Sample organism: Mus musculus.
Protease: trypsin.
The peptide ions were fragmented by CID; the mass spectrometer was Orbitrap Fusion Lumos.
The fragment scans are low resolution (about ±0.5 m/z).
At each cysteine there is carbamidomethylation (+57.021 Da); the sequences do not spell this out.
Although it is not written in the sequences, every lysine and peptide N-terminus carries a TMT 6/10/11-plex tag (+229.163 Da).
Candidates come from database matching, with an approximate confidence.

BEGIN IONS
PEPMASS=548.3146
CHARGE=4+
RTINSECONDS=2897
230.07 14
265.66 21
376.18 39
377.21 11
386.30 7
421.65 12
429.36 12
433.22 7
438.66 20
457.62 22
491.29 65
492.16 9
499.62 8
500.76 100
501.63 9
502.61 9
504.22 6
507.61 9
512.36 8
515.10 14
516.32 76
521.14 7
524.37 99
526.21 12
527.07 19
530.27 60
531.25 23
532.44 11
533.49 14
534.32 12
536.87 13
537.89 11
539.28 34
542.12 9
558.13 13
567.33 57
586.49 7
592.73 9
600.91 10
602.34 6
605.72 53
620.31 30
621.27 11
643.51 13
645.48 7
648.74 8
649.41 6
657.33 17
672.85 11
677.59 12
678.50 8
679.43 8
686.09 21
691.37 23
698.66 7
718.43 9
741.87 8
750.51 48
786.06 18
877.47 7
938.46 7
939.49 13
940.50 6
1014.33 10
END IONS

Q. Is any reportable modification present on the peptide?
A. No modifications to list.

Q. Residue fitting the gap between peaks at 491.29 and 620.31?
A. The residue mass of glutamate (E) is 129.04, which matches the gap of 129.02.

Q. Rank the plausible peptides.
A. GPARPRPAPAIGEAEDK (99%)

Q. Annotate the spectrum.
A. {"376.18": "y1", "377.21": "y1 iso1", "491.29": "y2", "492.16": "y2 iso1", "500.76": "b13³⁺", "524.37": "b14³⁺", "567.33": "b15³⁺", "600.91": "b10²⁺", "602.34": "y3-H2O", "605.72": "b16³⁺", "620.31": "y3", "621.27": "y3 iso1", "657.33": "b11²⁺", "686.09": "b12²⁺", "691.37": "y4", "750.51": "b13²⁺", "786.06": "b14²⁺", "877.47": "y6"}

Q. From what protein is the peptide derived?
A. Y-box-binding protein 3 (Ybx3, Q9JKB3), residues 284 to 300 (shared; other genes: 1).